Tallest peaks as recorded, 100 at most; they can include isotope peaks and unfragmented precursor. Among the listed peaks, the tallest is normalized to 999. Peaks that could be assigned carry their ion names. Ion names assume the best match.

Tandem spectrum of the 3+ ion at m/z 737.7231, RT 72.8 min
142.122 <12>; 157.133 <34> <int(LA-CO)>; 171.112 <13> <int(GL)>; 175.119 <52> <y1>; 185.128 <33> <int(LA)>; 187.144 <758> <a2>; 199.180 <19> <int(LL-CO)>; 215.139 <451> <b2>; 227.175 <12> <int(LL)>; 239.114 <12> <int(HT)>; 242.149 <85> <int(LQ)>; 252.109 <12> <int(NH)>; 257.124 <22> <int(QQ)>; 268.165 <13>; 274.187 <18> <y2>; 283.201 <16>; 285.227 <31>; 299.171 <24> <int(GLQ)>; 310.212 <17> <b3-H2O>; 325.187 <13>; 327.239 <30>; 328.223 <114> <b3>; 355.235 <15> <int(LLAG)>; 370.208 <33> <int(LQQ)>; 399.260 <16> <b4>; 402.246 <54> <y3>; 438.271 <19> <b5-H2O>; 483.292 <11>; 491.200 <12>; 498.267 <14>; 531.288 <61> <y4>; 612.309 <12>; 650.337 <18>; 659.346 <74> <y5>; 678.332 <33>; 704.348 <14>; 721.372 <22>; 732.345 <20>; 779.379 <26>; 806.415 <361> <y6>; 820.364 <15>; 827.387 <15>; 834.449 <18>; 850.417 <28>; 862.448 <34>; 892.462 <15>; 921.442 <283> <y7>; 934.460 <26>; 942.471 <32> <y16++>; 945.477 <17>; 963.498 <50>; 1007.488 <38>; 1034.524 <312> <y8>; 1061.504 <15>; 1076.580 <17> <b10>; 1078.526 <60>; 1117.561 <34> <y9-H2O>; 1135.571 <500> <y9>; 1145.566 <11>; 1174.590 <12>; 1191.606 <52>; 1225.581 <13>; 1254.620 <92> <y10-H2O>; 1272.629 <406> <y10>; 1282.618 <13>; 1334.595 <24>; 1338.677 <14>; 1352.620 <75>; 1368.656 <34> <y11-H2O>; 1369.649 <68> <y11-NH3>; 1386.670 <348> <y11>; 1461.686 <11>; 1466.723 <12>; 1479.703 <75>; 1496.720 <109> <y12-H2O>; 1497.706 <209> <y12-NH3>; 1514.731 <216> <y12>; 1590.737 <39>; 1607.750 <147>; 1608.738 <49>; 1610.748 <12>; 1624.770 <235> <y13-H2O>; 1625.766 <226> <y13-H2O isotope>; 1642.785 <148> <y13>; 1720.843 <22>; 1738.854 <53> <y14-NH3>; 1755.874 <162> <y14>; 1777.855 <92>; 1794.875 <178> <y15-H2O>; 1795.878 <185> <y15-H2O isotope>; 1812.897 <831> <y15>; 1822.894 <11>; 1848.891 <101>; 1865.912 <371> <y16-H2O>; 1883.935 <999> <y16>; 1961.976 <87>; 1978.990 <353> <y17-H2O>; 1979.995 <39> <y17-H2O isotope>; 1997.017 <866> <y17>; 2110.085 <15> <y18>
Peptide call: TLLAGLQQNHTLDFQEQVR, very high
Modified residues: none | Intensity explained: 87% | Cleavages seen: 18 of 18 | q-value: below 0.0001 | Protein's organism: Staphylococcus aureus | Precursor neutral mass: 2210.147 Da | Stretches of unproven order: none

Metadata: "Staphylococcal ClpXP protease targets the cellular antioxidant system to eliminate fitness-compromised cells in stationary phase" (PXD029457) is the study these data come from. The sample was sourced from Staphylococcus aureus. The study asks how Staphylococcus aureus maintains population fitness in stationary phase after growth with excess glucose, proposing that acetate-induced protein damage triggers ClpXP-dependent cell death by degrading antioxidant capacity. Proteomes of a clpP mutant and wild type were compared in stationary phase, with three biological replicates per group. Digestion was done with trypsin. Note that the instrument was Orbitrap Fusion Lumos.